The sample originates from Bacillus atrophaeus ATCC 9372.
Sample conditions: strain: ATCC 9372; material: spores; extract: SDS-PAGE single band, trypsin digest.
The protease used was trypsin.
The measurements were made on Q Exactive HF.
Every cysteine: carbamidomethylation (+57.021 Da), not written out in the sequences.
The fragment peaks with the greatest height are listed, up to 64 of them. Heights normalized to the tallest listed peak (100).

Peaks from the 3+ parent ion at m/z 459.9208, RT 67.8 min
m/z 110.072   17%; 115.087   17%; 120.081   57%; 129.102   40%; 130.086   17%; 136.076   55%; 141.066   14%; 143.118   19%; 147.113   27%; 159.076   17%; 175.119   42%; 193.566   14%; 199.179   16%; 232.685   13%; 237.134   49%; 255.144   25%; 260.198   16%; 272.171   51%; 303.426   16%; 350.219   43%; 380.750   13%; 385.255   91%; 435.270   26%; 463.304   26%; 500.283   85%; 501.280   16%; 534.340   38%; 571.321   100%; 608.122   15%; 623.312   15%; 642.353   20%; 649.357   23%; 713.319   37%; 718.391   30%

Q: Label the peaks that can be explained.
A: y1 = 175.119, y2 = 272.171, y3 = 385.255, y4 = 500.283, y5 = 571.321, y6 = 642.353, b2 = 237.134, b3 = 350.219, b4 = 463.304, b5 = 534.340, y2-17 = 255.144, b7-18 = 718.391, internal-SA-18 = 141.066, internal-SA = 159.076, internal-HLIA = 435.270, H immonium = 110.072

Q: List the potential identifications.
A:
1) VHLIADSAADLPR, almost certain, 99%

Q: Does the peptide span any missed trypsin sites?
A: No missed cleavages.

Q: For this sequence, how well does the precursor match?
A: That is an error of -0.5 ppm, since the calculated m/z is 459.9210.